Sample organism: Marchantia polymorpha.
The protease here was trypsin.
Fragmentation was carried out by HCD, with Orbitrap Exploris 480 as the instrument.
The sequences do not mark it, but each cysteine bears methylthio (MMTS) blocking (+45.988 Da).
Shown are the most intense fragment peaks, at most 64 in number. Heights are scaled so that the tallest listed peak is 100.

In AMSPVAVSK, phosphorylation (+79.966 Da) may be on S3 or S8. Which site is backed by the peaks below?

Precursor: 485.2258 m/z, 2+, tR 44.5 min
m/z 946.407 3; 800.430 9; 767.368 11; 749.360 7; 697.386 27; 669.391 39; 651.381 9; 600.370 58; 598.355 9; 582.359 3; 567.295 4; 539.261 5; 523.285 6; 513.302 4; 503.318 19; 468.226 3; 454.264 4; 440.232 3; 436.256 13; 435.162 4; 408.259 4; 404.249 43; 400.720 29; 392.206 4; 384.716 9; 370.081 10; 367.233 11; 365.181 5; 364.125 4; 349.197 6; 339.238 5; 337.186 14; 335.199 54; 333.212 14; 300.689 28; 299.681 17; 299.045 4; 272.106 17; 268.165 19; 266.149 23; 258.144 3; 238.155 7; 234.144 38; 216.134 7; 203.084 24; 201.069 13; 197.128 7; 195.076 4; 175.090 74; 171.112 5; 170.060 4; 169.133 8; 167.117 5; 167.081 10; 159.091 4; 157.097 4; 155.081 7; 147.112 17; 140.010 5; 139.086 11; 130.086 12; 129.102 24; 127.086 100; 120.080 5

S3 carries the modification: AMS[+79.9663]PVAVSK. The assignment to S3 agrees with y2 at 234.144, y4 at 404.249 and y6 at 600.370, while the assignment to S8 does not.

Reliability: firm, 99%
Peak labels: 175.09 a2; 600.37 y6; 335.20 y7-H3PO4^2; 404.25 y4; 669.39 y7-H3PO4; 234.14 y2; 400.72 y8-H3PO4^2; 300.69 y6^2; 203.08 b2; 129.10 y1-H2O; 503.32 y5; 268.17 int PVA; 147.11 y1; 272.11 b3-H3PO4; 333.21 y3; 130.09 y1-NH3; 767.37 y7; 367.23 int PVAV; 370.08 b3; 800.43 y8-H3PO4; 169.13 int PV-CO; 749.36 y7-H2O; 216.13 y2-H2O; 197.13 int PV; 171.11 int VA; 539.26 b6-H3PO4; 364.13 int S[+79.9663]PV; 454.26 int PVAVS; 299.05 int MS[+79.9663]; 435.16 int S[+79.9663]PVA; 468.23 b5-H3PO4; 582.36 y6-H2O; 258.14 int AVS